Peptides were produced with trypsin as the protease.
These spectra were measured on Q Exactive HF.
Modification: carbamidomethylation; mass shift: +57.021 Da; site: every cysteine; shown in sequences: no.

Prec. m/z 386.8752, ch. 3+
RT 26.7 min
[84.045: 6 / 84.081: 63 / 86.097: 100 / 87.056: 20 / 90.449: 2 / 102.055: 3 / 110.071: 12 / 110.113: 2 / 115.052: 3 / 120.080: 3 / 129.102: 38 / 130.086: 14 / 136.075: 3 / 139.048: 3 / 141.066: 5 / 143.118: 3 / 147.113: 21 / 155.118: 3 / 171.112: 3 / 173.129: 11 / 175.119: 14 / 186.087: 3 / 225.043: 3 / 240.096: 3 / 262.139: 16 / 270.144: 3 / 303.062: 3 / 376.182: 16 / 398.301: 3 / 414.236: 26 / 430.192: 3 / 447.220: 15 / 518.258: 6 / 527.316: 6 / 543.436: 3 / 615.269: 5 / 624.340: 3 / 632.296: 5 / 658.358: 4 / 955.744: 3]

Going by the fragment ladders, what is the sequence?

The neutral mass is 1157.604 Da for the 3+ precursor at m/z 386.8752.

y series (read from the C-terminus; start 19.018, water plus a proton):
y1 147.113: +128.095 = K
y2 262.139: +115.026 = D
y3 376.182: +114.043 = N
y4 447.220: +71.038 = A
y5 518.258: +71.038 = A
y6 632.296: +114.038 = N
Remainder from the last y ion to MH+: 526.32 = residues left unassigned

b series, N-terminal end first, starting from the mass of a proton (1.007):
b? 414.236: +413.229 = residues left unassigned
b? 527.316: +113.080 = L/I

What the steps support is [gap 413.229]LNAANDK; they leave the rest open. Any L could be I.

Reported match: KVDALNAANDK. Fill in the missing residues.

413.229 Da is KVDA, whose residues add up to 413.227.
Whole peptide: calculated 1157.604 Da, measured 1157.604.

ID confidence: 0.99
Peak annotations: 147.113 (y1), 262.139 (y2), 376.182 (y3), 447.220 (y4), 518.258 (y5), 632.296 (y6), 414.236 (b4), 527.316 (b5), 129.102 (y1-H2O), 130.086 (y1-NH3), 430.192 (y4-NH3), 615.269 (y6-NH3), 624.340 (b6-NH3), 186.087 (NA internal), 84.081 (imm(K-NH3)), 86.097 (imm(L/I)), 87.056 (imm(N))